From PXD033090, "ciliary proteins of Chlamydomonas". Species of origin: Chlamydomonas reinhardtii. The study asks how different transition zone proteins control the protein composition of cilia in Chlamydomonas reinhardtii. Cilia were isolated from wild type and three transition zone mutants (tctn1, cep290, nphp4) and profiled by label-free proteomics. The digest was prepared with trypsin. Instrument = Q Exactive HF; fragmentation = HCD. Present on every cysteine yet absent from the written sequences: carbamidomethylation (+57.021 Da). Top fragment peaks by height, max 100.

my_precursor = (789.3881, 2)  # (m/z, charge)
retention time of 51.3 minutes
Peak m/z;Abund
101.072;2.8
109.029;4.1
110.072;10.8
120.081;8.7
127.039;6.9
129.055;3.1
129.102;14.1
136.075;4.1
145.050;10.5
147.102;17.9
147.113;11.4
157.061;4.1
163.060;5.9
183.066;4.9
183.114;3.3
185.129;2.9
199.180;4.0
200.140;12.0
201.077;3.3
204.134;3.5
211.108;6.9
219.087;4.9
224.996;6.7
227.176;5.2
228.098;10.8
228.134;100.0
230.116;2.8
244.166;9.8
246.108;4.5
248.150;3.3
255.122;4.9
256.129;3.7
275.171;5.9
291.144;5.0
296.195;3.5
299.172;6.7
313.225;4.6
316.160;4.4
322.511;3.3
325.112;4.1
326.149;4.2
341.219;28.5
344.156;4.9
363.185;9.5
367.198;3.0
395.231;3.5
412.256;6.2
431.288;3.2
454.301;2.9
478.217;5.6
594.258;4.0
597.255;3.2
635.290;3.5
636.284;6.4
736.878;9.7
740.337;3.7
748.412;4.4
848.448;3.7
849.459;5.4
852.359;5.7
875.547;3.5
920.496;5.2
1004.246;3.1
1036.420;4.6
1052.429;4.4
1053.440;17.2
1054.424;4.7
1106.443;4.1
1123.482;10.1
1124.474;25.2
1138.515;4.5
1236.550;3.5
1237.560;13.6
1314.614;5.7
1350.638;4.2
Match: INILASNTDSAN[Deamidated]TDK (very strong, 98%)
Elemental formula: C64H108N18O28
Calculated monoisotopic mass: 1576.7580 Da
Precursor mass error: +2.3 ppm
Bond coverage: 9 of 14
Precursor neutral mass: 1576.762 Da
Fragment annotation:
ion	m/z
y1-H2O	129.10
y1	147.11
int. LA	185.13
int. IL-CO	199.18
a2	200.14
b2-NH3	211.11
int. IL	227.18
b2	228.13
a3	313.23
b3	341.22
y3	363.19
int. NILA	412.26
b4	454.30
y4	478.22
y6	636.28
y8	852.36
y10-NH3	1036.42
y10	1053.44
y11	1124.47
y12	1237.56
y13	1350.64